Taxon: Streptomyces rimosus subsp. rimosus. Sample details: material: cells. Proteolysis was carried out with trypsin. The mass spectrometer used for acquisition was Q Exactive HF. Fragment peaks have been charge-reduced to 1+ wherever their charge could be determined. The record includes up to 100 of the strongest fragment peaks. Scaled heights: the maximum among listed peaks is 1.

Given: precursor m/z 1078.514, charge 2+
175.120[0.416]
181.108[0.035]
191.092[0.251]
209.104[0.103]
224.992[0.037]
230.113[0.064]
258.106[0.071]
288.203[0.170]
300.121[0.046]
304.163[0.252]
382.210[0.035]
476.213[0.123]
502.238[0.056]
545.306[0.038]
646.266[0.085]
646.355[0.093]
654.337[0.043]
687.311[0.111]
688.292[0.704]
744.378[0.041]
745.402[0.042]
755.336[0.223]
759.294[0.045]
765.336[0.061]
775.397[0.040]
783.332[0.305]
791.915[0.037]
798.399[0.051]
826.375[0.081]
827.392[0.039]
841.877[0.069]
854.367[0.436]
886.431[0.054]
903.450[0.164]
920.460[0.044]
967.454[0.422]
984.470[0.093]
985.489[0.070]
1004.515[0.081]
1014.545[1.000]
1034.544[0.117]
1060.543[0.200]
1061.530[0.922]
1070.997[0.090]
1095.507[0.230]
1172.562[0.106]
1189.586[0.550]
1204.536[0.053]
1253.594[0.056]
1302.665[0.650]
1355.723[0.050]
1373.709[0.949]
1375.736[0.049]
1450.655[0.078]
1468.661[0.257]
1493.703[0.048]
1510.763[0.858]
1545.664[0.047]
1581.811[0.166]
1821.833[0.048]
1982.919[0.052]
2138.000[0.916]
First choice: STEQEAHALQGTQETQEIR (confidence 0.99)
Modified residues: none
Formula: C87H142N28O36
Calculated monoisotopic mass: 2155.0142 Da
Explained intensity: 59%
Bond coverage: 14 of 18
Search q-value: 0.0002
Neutral mass: 2155.013 Da
Ion assignments:
y1: 175.120
internal-AH-CO: 181.108
internal-AH: 209.104
internal-TQ: 230.113
y2: 288.203
b3-H2O: 300.121
y4: 545.306
b6: 646.266
y5: 646.355
a7: 755.336
y6: 775.397
b7: 783.332
a8: 826.375
b8: 854.367
y7-NH3: 886.431
y7: 903.450
b9: 967.454
y17++: 984.470
y8: 1004.515
y9: 1061.530
b10: 1095.507
y10-NH3: 1172.562
y10: 1189.586
b12: 1253.594
y11: 1302.665
y12: 1373.709
y13: 1510.763
y14: 1581.811